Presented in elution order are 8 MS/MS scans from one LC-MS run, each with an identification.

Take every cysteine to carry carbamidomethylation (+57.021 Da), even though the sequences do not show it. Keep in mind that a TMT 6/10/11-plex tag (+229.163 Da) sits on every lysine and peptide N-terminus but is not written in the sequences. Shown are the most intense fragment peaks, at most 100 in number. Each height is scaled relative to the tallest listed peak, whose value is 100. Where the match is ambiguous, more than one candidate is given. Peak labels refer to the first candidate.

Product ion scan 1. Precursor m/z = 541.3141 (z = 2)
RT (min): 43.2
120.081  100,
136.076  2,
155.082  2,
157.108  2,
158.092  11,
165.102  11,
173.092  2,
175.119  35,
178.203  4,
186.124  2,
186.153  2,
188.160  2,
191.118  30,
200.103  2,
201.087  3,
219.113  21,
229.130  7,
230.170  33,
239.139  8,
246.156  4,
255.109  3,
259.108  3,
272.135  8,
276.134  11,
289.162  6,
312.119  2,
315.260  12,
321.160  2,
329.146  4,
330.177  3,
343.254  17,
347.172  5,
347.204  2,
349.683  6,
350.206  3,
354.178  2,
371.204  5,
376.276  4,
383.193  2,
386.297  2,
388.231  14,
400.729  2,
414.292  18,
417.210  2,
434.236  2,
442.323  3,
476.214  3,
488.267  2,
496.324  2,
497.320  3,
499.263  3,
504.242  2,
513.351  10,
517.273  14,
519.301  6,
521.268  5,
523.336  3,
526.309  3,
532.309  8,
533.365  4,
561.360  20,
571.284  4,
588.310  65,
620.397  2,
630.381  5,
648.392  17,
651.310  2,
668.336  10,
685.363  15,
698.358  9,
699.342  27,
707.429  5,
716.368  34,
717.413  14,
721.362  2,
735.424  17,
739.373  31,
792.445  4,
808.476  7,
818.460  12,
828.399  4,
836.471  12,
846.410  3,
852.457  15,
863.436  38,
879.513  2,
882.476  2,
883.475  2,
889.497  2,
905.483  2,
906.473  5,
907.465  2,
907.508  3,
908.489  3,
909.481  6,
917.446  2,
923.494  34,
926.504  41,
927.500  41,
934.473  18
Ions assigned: [(120.081, "imm(F)"), (175.119, "y1"), (230.170, "whole tag"), (739.373, "y7"), (561.360, "b3"), (414.292, "b2"), (735.424, "b5"), (343.254, "b1"), (648.392, "b4"), (717.413, "b5-H2O"), (836.471, "b6"), (818.460, "b6-H2O"), (315.260, "a1"), (158.092, "y1-NH3"), (668.336, "y6"), (532.309, "p-H2O 2+"), (808.476, "a6"), (229.130, "y2-NH3"), (521.268, "y5"), (707.429, "a5"), (630.381, "b4-H2O"), (246.156, "y2"), (533.365, "a3"), (907.508, "b7"), (330.177, "y3-NH3"), (386.297, "a2"), (879.513, "a7"), (157.108, "y1-H2O"), (504.242, "y5-NH3"), (620.397, "a4"), (889.497, "b7-H2O"), (721.362, "y7-H2O"), (434.236, "y4"), (417.210, "y4-NH3"), (651.310, "y6-NH3"), (347.204, "y3")]
Best candidate: LAFSSTAR
Posterior probability: 99%
Not ruled out: none

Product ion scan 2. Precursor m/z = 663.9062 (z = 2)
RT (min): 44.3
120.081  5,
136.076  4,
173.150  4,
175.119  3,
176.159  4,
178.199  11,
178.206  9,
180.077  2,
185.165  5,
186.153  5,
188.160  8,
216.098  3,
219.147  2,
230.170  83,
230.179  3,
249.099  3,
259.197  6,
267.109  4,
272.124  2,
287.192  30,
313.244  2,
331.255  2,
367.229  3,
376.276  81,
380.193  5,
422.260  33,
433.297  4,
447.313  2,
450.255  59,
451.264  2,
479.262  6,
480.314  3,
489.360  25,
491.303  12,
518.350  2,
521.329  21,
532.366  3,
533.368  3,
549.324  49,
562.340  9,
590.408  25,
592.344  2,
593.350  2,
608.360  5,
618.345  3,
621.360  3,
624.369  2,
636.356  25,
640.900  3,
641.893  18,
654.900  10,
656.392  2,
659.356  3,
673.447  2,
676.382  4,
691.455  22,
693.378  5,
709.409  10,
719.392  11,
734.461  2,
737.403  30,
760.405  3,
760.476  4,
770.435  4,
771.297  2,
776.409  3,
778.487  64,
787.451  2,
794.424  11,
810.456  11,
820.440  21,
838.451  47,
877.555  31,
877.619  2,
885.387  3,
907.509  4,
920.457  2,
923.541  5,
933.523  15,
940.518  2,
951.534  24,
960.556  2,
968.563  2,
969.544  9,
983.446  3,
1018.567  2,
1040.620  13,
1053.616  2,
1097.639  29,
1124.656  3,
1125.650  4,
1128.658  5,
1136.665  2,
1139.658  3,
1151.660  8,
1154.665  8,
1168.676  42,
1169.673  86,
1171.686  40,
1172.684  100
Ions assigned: [(230.170, "whole tag"), (376.276, "y1"), (778.487, "y5"), (450.255, "b2"), (549.324, "b3"), (838.451, "b6"), (422.260, "a2"), (877.555, "y6"), (287.192, "b1"), (737.403, "b5"), (636.356, "b4"), (590.408, "y3"), (489.360, "y2"), (951.534, "b7"), (691.455, "y4"), (521.329, "a3"), (820.440, "b6-H2O"), (933.523, "b7-H2O"), (1040.620, "y7"), (810.456, "a6"), (719.392, "b5-H2O"), (654.900, "p-H2O 2+"), (709.409, "a5"), (259.197, "a1"), (923.541, "a7"), (608.360, "a4"), (136.076, "imm(Y)"), (760.476, "y5-H2O"), (618.345, "b4-H2O"), (673.447, "y4-H2O")]
Best candidate: GYVSTTIK
Posterior probability: 99%
Not ruled out: none

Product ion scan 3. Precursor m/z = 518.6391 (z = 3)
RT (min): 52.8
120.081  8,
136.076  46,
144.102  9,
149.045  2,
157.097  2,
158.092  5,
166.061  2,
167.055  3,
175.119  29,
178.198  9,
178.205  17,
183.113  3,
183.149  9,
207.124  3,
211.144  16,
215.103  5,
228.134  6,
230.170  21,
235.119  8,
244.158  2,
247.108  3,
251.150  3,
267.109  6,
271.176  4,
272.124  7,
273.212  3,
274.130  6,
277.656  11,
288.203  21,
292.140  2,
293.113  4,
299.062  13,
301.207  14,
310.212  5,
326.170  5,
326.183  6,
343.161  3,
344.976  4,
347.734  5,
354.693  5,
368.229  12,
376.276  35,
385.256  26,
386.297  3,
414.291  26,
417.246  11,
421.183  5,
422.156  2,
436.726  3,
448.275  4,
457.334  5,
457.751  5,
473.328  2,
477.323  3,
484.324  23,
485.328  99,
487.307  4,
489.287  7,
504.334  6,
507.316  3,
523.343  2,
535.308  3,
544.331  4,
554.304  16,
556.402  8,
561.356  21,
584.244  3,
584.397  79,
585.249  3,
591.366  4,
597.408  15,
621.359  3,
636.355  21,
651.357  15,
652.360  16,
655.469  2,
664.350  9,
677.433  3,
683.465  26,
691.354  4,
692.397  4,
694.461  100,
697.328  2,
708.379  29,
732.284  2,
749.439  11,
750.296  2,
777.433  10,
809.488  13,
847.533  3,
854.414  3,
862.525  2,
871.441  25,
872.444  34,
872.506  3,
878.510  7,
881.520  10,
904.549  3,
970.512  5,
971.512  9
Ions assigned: [(485.328, "b3"), (584.397, "b4"), (136.076, "imm(Y)"), (708.379, "y6"), (175.119, "y1"), (414.291, "b2"), (683.465, "b5"), (871.441, "y7"), (230.170, "whole tag"), (288.203, "y2"), (554.304, "y4"), (651.357, "y5"), (301.207, "b1"), (277.656, "y4 2+"), (417.246, "y3"), (556.402, "a4"), (235.119, "internal PH"), (326.183, "y5 2+"), (267.109, "internal HE"), (457.334, "a3"), (421.183, "internal GPHE"), (158.092, "y1-NH3"), (354.693, "y6 2+"), (970.512, "y8"), (691.354, "y6-NH3"), (271.176, "y2-NH3"), (386.297, "a2"), (854.414, "y7-NH3"), (207.124, "internal PH-CO"), (273.212, "a1"), (655.469, "a5"), (292.140, "internal GPH")]
Best candidate: ALAVVYGPHEIR
Posterior probability: 99%
Not ruled out: none
Probably co-isolated: TSAFILR, 2+, precursor 518.82. Ions: b3 489.287, b4 636.355, b5 749.439, b6 862.525

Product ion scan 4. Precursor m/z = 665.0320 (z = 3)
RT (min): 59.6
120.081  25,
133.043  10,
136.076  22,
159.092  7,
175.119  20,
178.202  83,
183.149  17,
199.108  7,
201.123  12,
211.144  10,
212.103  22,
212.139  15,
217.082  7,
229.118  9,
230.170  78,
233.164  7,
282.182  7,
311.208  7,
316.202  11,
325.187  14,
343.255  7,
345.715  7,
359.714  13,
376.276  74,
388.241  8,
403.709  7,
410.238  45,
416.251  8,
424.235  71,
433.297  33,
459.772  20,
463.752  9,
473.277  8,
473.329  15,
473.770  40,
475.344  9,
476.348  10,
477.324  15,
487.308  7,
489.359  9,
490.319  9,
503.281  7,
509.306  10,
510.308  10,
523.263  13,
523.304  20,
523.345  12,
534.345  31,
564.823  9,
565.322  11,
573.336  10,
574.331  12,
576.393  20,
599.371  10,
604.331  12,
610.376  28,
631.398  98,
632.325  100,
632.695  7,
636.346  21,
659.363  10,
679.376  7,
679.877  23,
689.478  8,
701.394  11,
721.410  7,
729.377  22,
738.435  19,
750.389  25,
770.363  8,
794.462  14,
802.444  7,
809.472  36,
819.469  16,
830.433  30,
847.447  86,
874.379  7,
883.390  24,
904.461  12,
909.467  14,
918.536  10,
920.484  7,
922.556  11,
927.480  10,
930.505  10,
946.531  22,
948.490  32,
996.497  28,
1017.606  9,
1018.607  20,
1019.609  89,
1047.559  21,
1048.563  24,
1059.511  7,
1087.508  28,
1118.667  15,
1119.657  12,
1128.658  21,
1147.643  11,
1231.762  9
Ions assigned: [(230.170, "whole tag"), (424.235, "b5 2+"), (473.770, "b6 2+"), (948.490, "y8"), (830.433, "b5-NH3"), (750.389, "y6"), (120.081, "imm(F)"), (1048.563, "y9 M+1"), (946.531, "b6"), (1047.559, "y9"), (636.346, "y5"), (175.119, "y1"), (523.304, "b7 2+"), (325.187, "internal PNI"), (523.263, "y4"), (359.714, "b4 2+"), (701.394, "b4-NH3"), (565.322, "b8-H2O 2+ M+1"), (659.363, "p-NH3 3+"), (918.536, "a6"), (573.336, "b3-NH3"), (564.823, "b8-H2O 2+"), (679.376, "b10 2+")]
Best candidate: RGFQEVVTPNIFNSR
Posterior probability: 99%
Not ruled out: none

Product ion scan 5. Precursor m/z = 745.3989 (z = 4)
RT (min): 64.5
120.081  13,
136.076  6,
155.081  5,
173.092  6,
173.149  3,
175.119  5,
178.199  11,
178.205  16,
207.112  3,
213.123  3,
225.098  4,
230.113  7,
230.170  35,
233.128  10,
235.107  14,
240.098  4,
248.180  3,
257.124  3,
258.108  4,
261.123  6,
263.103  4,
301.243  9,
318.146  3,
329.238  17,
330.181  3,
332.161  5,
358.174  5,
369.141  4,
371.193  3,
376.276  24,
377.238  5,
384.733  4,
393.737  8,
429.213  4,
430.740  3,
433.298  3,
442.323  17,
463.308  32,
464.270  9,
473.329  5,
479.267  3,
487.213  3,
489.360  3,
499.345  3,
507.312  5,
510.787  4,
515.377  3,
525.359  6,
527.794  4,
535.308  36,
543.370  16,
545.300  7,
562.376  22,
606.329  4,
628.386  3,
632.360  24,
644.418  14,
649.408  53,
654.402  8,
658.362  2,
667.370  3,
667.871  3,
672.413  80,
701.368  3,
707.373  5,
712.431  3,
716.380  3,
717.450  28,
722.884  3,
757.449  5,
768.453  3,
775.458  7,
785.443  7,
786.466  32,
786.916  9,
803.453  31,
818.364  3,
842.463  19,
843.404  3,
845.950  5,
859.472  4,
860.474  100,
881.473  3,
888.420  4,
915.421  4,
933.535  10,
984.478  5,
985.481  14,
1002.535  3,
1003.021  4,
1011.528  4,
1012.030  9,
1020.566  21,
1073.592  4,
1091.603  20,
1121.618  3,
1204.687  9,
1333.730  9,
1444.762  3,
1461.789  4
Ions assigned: [(860.474, "b6"), (672.413, "b4"), (649.408, "y4"), (230.170, "whole tag"), (786.466, "y5"), (463.308, "y2"), (803.453, "b5"), (376.276, "y1"), (562.376, "y3"), (1020.566, "y7"), (1091.603, "y8"), (842.463, "b6-H2O"), (442.323, "b2"), (329.238, "b1"), (543.370, "b3"), (644.418, "a4"), (235.107, "internal YA"), (120.081, "imm(F)"), (933.535, "y6"), (233.128, "internal PY-CO"), (301.243, "a1"), (1204.687, "y9"), (786.916, "y12-NH3 2+"), (1333.730, "y10"), (1012.030, "y16 2+ M+1"), (393.737, "y5 2+"), (654.402, "b4-H2O"), (785.443, "b5-H2O"), (230.113, "internal TQ"), (775.458, "a5"), (136.076, "imm(Y)"), (525.359, "b3-H2O"), (173.092, "internal AT"), (261.123, "internal PY"), (845.950, "y13 2+"), (332.161, "internal PYA"), (358.174, "internal PPY"), (155.081, "internal GP"), (240.098, "internal QE-H2O"), (510.787, "y7 2+"), (1011.528, "y16 2+"), (1073.592, "y8-H2O"), (225.098, "internal HS"), (384.733, "y5-H2O 2+"), (258.108, "internal QE"), (1003.021, "y16-NH3 2+"), (429.213, "internal PPYA"), (1461.789, "y11"), (257.124, "internal QQ"), (881.473, "y14 2+"), (768.453, "y5-H2O"), (1444.762, "y11-NH3"), (515.377, "a3"), (722.884, "y11-NH3 2+"), (371.193, "internal QEL"), (667.871, "y10 2+ M+1"), (667.370, "y10 2+"), (487.213, "internal TQQE"), (207.112, "internal YA-CO"), (658.362, "y10-H2O 2+")]
Best candidate: VLTEMGPPYATQQELASFHSVSK
Posterior probability: 99%
Not ruled out: none

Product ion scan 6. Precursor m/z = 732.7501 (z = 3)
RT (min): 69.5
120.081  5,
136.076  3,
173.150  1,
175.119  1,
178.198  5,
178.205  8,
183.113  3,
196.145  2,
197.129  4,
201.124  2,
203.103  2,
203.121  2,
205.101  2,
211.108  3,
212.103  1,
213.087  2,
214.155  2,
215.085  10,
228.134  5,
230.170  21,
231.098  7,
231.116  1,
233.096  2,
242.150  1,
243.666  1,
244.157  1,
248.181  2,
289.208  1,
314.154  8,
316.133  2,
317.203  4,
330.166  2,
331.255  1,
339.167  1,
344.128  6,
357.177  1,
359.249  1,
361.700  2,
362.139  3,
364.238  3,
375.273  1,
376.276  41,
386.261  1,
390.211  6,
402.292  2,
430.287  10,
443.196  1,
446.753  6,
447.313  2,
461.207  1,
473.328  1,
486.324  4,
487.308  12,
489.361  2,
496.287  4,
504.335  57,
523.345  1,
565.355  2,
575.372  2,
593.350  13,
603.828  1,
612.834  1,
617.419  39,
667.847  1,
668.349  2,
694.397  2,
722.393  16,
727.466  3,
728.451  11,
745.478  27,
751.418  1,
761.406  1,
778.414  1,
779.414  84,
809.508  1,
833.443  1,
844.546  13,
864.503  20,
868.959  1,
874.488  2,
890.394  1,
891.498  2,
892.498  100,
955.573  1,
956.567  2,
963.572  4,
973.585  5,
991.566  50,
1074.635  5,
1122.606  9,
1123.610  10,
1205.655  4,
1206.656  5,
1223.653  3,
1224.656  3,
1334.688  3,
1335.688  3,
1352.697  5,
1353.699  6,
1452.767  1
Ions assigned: [(892.498, "b6"), (779.414, "b5"), (504.335, "y2"), (991.566, "b7"), (376.276, "y1"), (617.419, "y3"), (745.478, "y4"), (230.170, "whole tag"), (864.503, "a6"), (722.393, "b4"), (844.546, "y5"), (593.350, "b3"), (487.308, "y2-NH3"), (728.451, "y4-NH3"), (1123.610, "b8 M+1"), (215.085, "internal MT-H2O"), (430.287, "b2"), (1122.606, "b8"), (231.098, "internal TE"), (1353.699, "b10 M+1"), (344.128, "internal MTE-H2O"), (228.134, "internal VQ"), (1352.697, "b10"), (973.585, "y6"), (1074.635, "y7"), (486.324, "y2-H2O"), (963.572, "a7"), (317.203, "b1"), (1224.656, "b9 M+1"), (362.139, "internal MTE"), (727.466, "y4-H2O"), (136.076, "imm(Y)"), (1335.688, "b10-H2O M+1"), (1223.653, "b9"), (1334.688, "b10-H2O"), (233.096, "internal MT"), (565.355, "a3"), (203.103, "internal TE-CO"), (213.087, "internal TE-H2O"), (694.397, "a4"), (874.488, "b6-H2O"), (956.567, "y6-NH3"), (402.292, "a2"), (205.101, "internal MT-CO"), (214.155, "internal QI-CO"), (330.166, "internal TEV"), (203.121, "internal VM-CO"), (231.116, "internal VM"), (339.167, "internal EVQ-H2O"), (761.406, "b5-H2O"), (242.150, "internal QI"), (461.207, "internal VMTE"), (359.249, "y1-NH3"), (955.573, "y6-H2O"), (244.157, "y2-NH3 2+"), (751.418, "a5"), (289.208, "a1"), (357.177, "internal EVQ")]
Best candidate: SLYEGLVMTEVQIQK
Posterior probability: 99%
Not ruled out: none

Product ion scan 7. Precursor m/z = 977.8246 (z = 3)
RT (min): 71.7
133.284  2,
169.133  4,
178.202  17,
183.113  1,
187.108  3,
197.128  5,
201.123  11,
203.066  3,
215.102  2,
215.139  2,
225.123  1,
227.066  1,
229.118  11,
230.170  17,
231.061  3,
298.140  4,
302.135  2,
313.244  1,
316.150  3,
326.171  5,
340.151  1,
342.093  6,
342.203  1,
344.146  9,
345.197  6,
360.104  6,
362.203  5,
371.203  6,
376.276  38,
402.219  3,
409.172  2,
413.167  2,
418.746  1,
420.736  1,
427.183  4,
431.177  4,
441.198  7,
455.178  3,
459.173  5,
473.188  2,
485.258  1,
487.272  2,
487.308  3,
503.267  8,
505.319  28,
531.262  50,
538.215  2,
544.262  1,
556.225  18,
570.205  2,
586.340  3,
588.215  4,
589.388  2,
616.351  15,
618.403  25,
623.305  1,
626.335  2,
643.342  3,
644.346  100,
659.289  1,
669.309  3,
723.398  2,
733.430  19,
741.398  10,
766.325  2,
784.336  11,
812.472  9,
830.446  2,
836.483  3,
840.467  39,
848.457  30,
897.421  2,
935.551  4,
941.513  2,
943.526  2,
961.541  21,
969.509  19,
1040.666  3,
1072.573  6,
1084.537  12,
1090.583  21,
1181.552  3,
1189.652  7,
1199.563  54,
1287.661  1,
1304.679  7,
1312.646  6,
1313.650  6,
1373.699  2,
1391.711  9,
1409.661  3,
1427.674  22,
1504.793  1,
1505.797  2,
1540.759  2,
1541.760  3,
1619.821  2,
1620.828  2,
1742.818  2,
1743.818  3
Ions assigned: [(644.346, "b4"), (1199.563, "b9"), (531.262, "b3"), (840.467, "b6"), (376.276, "y1"), (848.457, "y5"), (505.319, "y2"), (618.403, "y3"), (1427.674, "b11"), (1090.583, "y7"), (961.541, "y6"), (969.509, "b7"), (733.430, "y4"), (556.225, "internal PVEDD"), (230.170, "whole tag"), (616.351, "a4"), (1084.537, "b8"), (229.118, "internal VE"), (201.123, "internal LS"), (741.398, "b5"), (1391.711, "y10"), (812.472, "a6"), (344.146, "internal VED"), (503.267, "a3"), (1304.679, "y9"), (441.198, "internal PVED"), (1189.652, "y8"), (1313.650, "b10 M+1"), (1072.573, "y7-H2O"), (1312.646, "b10"), (360.104, "internal EDD"), (345.197, "b1"), (342.093, "internal EDD-H2O"), (326.171, "internal PVE"), (459.173, "internal VEDD"), (197.128, "internal PV"), (169.133, "internal PV-CO"), (431.177, "internal DLSD"), (298.140, "internal DLS-H2O"), (316.150, "internal DLS"), (1743.818, "b14 M+1"), (231.061, "internal DD"), (187.108, "internal DV-CO"), (669.309, "internal PVEDDI"), (1181.552, "b9-H2O"), (487.308, "y2-H2O"), (402.219, "b2"), (203.066, "internal SD"), (1541.760, "b12 M+1"), (1409.661, "b11-H2O"), (1540.759, "b12"), (1620.828, "y12 M+1"), (830.446, "y5-H2O"), (473.188, "internal EDDI"), (302.135, "internal SDV"), (1742.818, "b14"), (215.102, "internal DV"), (941.513, "a7"), (626.335, "b4-H2O"), (1373.699, "y10-H2O"), (1619.821, "y12"), (943.526, "y6-H2O"), (1505.797, "y11 M+1"), (1287.661, "y9-NH3"), (1504.793, "y11"), (342.203, "internal IDL"), (183.113, "internal LS-H2O")]
Best candidate: DGELPVEDDIDLSDVELDDLEK
Posterior probability: 99%
Not ruled out: none

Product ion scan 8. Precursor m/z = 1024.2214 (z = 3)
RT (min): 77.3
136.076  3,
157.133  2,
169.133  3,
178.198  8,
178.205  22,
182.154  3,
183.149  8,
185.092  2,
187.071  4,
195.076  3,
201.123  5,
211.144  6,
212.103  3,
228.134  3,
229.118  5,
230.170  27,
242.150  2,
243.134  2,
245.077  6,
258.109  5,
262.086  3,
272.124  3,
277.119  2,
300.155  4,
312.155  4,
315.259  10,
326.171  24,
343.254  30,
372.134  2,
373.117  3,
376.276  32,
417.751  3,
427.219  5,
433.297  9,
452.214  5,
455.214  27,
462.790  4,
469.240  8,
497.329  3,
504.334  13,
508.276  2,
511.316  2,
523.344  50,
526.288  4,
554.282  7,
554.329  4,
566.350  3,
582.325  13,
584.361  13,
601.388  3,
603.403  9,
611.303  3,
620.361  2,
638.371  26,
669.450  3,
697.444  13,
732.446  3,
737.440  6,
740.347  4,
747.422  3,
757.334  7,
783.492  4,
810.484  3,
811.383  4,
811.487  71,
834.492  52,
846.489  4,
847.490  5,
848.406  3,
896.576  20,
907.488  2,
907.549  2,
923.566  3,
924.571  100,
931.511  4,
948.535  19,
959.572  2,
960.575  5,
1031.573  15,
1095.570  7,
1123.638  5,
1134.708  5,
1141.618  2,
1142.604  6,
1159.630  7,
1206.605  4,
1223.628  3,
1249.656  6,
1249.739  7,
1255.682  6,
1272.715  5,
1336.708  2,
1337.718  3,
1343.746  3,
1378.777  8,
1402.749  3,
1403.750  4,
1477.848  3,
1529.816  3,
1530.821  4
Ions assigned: [(924.571, "b7"), (811.487, "b6"), (834.492, "y5"), (523.344, "y2"), (376.276, "y1"), (343.254, "b1"), (455.214, "internal PLDE"), (230.170, "whole tag"), (638.371, "y3"), (326.171, "internal PLD"), (896.576, "a7"), (948.535, "y6"), (1031.573, "y7-CH4SO"), (697.444, "b5"), (584.361, "b4"), (582.325, "internal PGSINI"), (315.259, "a1"), (469.240, "internal PGSIN"), (183.149, "internal IP-CO"), (1378.777, "b11"), (1095.570, "y7"), (554.282, "internal PLDEV"), (1159.630, "y8-CH4SO"), (1249.739, "b10"), (245.077, "internal DE"), (737.440, "y4"), (211.144, "internal IP"), (229.118, "internal LD"), (1134.708, "b9"), (1272.715, "y9-CH4SO"), (258.109, "internal GEA"), (201.123, "internal SI"), (1206.605, "y8-NH3"), (931.511, "y6-NH3"), (312.155, "internal PVD"), (1530.821, "y12-CH4SO M+1"), (187.071, "internal GE"), (783.492, "a6"), (669.450, "a5"), (228.134, "internal IN"), (566.350, "b4-H2O"), (1477.848, "b12"), (1343.746, "y10-CH4SO"), (262.086, "internal M[Oxidation]N"), (1223.628, "y8"), (497.329, "b3"), (611.303, "internal PLDEVG"), (417.751, "y5 2+"), (1529.816, "y12-CH4SO"), (212.103, "internal NP"), (1337.718, "y9 M+1"), (242.150, "internal LQ"), (620.361, "y3-H2O"), (1336.708, "y9"), (907.549, "b7-NH3")]
Best candidate: IPGSINIPLDEVGEALQM[Oxidation]NPVDFK
Posterior probability: 99%
Not ruled out: none

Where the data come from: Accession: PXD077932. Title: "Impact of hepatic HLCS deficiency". Organism of origin: Mus musculus. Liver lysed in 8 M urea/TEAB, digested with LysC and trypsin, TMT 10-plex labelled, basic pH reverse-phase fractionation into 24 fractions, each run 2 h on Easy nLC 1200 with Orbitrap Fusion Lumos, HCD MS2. Recorded for this sample: run type: fraction series; material: liver; genotype: Hlcs floxed; time: 24 h fasted; tmt mix: eGFP-injected control and iCre-injected Hlcs liver knockout; fraction: 8. Proteins were cut into peptides with trypsin. Mass spectrometer Orbitrap Fusion Lumos, fragmentation HCD.